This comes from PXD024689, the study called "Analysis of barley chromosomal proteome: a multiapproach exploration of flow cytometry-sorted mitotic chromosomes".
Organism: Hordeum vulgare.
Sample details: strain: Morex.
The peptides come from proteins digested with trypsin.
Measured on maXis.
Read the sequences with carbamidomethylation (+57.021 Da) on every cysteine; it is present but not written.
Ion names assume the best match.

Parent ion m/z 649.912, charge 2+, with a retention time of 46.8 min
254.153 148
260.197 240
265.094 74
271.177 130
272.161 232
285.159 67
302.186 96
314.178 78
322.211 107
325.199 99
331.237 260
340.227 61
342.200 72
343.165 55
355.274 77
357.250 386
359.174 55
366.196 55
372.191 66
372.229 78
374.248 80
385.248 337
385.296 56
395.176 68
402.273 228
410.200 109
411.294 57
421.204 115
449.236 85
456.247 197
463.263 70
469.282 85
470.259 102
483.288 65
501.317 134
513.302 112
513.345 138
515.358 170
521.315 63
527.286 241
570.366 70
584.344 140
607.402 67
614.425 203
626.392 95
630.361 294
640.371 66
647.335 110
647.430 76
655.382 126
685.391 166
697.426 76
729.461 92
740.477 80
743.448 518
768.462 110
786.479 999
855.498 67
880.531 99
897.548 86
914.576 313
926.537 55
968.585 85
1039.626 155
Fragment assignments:
- y(2) +LK, 260.197
- y(3) +A, 331.237
- y(4) +A, 402.273
- y(5) +L, 515.358
- y(6) +V, 614.425
- y(7) +D, 729.461
- y(8) +G, 786.479
- y(9) +K, 914.576
- b(3) +GTL, 272.161
- b(4) +L, 385.248
- b(5) +K, 513.345
- b(6) +G, 570.366
- b(7) +D, 685.391
- b(9) +VL, 897.548
- b(10) +A, 968.585
- b(11) +A, 1039.626
- y(8)-H2O, 768.462
- b(3)-H2O, 254.153
- b(9)-NH3, 880.531
- a(4), 357.250
- internal LLK, 355.274
Peptide: GTLLKGDVLAALK
Conf.: near certain, 99%
PTMs: none | Source protein: Dihydrolipoamide acetyltransferase component of pyruvate dehydrogenase complex (LOC123407015, A0A8I6YFN2) | Residues: 243-255